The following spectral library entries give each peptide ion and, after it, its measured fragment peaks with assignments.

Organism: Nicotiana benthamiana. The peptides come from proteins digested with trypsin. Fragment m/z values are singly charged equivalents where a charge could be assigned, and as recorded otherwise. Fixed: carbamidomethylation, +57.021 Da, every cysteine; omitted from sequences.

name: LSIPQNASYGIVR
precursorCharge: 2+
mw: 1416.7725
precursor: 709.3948
mz: [102.055, 110.071, 115.087, 120.081, 129.102, 130.086, 136.076, 147.113, 173.128, 175.119, 183.113, 185.165, 197.128, 198.124, 199.180, 201.123, 213.160, 226.118, 227.175, 229.118, 274.187, 296.197, 340.162, 373.207, 376.219, 411.197, 444.293, 446.260, 501.241, 543.789, 607.357, 655.809, 694.387, 765.426, 831.403, 879.468, 893.941, 917.418, 979.524, 989.516, 990.501, 1007.527, 1087.553, 1104.579, 1173.554, 1217.665, 1310.611, 1352.641, 1687.798, 1693.830, 1874.923, 1897.908, 1914.912]
intensity: [11, 28, 16, 36, 28, 10, 34, 20, 22, 28, 13, 76, 11, 16, 15, 54, 30, 75, 12, 14, 11, 40, 18, 32, 14, 17, 19, 20, 10, 12, 18, 14, 59, 44, 17, 167, 13, 11, 55, 16, 21, 84, 109, 1000, 15, 54, 26, 12, 21, 15, 12, 21, 51]
annotation: [null, null, null, null, null, null, "Imm-Y", null, "a2", "y1", "b2-H2O", "IV-CO internal", null, "PQ-CO internal", null, "b2", "IV internal", "PQ internal", null, null, "y2", "b3-H2O", "PQN internal", null, null, "PQNA internal", "y4", null, null, "y10-H2O 2+", "y5", null, "y6", "y7", null, "y8", null, null, null, "y9-H2O", "y9-NH3", "y9", "y10-NH3", "y10", null, "y11", null, null, null, null, null, null, null]
Estimated probability: 99%

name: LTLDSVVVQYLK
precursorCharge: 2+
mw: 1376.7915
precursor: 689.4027
mz: [101.071, 102.055, 110.071, 120.081, 129.102, 130.086, 136.076, 142.123, 143.118, 147.113, 159.092, 165.069, 169.134, 171.113, 173.128, 175.119, 183.149, 185.129, 187.144, 197.128, 197.165, 199.181, 201.123, 211.144, 215.139, 225.160, 227.139, 227.176, 228.134, 229.119, 233.129, 241.191, 243.134, 244.166, 255.134, 263.139, 296.196, 310.213, 326.171, 364.166, 423.260, 493.208, 551.317, 582.287, 592.275, 640.833, 650.388, 663.312, 749.457, 776.397, 791.427, 809.436, 816.416, 848.527, 899.452, 904.458, 935.555, 987.490, 998.516, 1050.586, 1163.671, 1187.591, 1264.715, 1376.771]
intensity: [181, 193, 196, 1000, 376, 139, 406, 110, 127, 375, 129, 119, 127, 106, 239, 253, 251, 103, 627, 372, 421, 122, 205, 238, 617, 302, 179, 122, 179, 113, 133, 130, 115, 138, 157, 136, 169, 185, 227, 209, 116, 264, 206, 104, 149, 319, 361, 604, 485, 169, 141, 151, 106, 216, 200, 173, 500, 128, 115, 510, 620, 556, 101, 900]
annotation: ["Imm-Q", null, null, null, "y1-H2O", "y1-NH3", "Imm-Y", null, null, "y1", null, null, null, null, null, null, null, null, "a2", "b2-H2O", null, null, null, null, "b2", null, null, null, null, null, null, null, null, null, null, null, null, "b3-H2O", null, null, "y3", null, "y4", null, null, null, "y5", null, "y6", null, null, null, null, "y7", null, null, "y8", null, null, "y9", "y10", null, "y11", null]
Estimated probability: 99%